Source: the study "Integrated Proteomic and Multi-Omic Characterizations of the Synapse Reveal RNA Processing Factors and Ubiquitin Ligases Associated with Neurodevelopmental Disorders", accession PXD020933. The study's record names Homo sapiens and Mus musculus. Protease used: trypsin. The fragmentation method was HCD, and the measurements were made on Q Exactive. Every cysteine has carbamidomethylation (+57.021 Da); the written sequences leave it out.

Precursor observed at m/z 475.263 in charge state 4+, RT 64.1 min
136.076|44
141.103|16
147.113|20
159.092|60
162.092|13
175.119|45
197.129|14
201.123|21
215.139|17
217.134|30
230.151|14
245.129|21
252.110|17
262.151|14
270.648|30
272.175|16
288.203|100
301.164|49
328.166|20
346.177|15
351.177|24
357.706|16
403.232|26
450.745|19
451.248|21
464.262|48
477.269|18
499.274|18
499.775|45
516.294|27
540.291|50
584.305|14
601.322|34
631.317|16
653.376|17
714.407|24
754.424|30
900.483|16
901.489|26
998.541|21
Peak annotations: {"y1 +R": 175.119, "y2 +L": 288.203, "y3 +D": 403.232, "y4 +H": 540.291, "y4++": 270.648, "y5 +I": 653.376, "y6 +T": 754.424, "y7 +F": 901.489, "y7++": 451.248, "y8 +P": 998.541, "y8++": 499.775, "b2 +HN": 252.110, "b3 +V": 351.177, "b4 +L": 464.262, "b5 +H": 601.322, "b5++": 301.164, "b6 +L": 714.407, "b6++": 357.706, "b7 +W": 900.483, "b7++": 450.745, "b8++ +P": 499.274, "int(TI-H2O)": 197.129, "int(TI)": 215.139, "int(PF-CO)": 217.134, "int(PF)": 245.129, "int(PFT-H2O)": 328.166, "int(PFT)": 346.177, "immonium W": 159.092}
Putative peptide: HNVLHLWPFTIHDLR [99%]
Modifications: none
Calculated mass: 1897.0111 Da
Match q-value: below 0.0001
Residues the ladder does not order: H1-N2